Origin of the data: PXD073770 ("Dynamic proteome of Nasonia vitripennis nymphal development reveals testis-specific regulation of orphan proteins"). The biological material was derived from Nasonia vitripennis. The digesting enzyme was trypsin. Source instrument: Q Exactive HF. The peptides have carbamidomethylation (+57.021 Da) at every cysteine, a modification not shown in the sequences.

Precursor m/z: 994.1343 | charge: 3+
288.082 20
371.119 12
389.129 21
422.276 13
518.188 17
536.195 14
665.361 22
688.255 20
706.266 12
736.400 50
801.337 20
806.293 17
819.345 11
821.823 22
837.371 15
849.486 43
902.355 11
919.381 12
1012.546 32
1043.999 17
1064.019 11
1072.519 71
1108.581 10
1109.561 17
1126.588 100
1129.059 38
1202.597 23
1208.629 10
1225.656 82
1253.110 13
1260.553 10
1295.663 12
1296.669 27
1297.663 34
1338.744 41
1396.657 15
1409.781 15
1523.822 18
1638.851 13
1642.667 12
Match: STN(deam)GDTFLGGEDFDNALVNYLANEFKK
Certainty: strong
Could also be: none
Modified residues: deamidation on N3; Mass error: +1.2 ppm; Intensity explained: 74%; Backbone bonds with an ion: 17 of 26; Species: Nasonia vitripennis; Measured neutral mass: 2979.381 Da
What each peak is: internal-N(deam)GD (288.08), internal-TN(deam)GD (389.13), y3 (422.28), y5 (665.36), b7-18 (706.27), y6 (736.40), b8-18 (819.35), b8 (837.37), y7 (849.49), y8 (1012.55), y18^2+ (1044.00), y19^2+ (1072.52), y9-18 (1108.58), y9-17 (1109.56), y9 (1126.59), y20^2+ (1129.06), y21^2+ (1202.60), y10-17 (1208.63), y10 (1225.66), y22^2+ (1253.11), y11 (1338.74), y25^2+ (1396.66), y12 (1409.78), y13 (1523.82), y14 (1638.85)